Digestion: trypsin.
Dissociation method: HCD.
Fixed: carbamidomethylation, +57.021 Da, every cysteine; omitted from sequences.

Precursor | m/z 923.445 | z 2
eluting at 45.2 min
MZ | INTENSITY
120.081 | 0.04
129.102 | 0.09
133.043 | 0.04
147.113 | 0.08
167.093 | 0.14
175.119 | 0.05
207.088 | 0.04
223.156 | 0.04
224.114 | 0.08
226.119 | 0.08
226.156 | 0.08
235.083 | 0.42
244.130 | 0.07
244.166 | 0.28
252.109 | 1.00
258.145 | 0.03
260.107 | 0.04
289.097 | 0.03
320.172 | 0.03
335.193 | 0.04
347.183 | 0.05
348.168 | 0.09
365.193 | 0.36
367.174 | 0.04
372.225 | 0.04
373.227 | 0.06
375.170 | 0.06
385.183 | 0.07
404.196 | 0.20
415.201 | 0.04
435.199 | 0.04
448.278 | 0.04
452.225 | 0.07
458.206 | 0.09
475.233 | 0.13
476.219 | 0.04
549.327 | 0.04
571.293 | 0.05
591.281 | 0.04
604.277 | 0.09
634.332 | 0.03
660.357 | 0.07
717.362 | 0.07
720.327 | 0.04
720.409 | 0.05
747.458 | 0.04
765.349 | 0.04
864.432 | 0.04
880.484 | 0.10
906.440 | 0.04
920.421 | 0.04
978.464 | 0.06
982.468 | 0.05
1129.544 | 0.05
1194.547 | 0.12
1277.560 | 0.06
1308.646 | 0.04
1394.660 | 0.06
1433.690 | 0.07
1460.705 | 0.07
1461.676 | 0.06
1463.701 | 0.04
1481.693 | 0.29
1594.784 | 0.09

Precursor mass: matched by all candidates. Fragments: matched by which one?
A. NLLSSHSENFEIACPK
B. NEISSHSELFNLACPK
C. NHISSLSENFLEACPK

C, which is NHISSLSENFLEACPK.

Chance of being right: 0.99
Peaks accounted for:
120.081 imm F
129.102 y1-H2O
133.043 imm C(cam)
147.113 y1
224.114 a2
226.156 y2-H2O
235.083 b2-NH3
244.166 y2
252.109 b2
347.183 b3-H2O
348.168 b3-NH3
365.193 b3
404.196 y3
435.199 b4-NH3
452.225 b4
458.206 y4-NH3
475.233 y4
604.277 y5
634.332 b6-H2O
717.362 y6
864.432 y7
978.464 y8
982.468 b9
1194.547 y10
1394.660 y12
1481.693 y13
1594.784 y14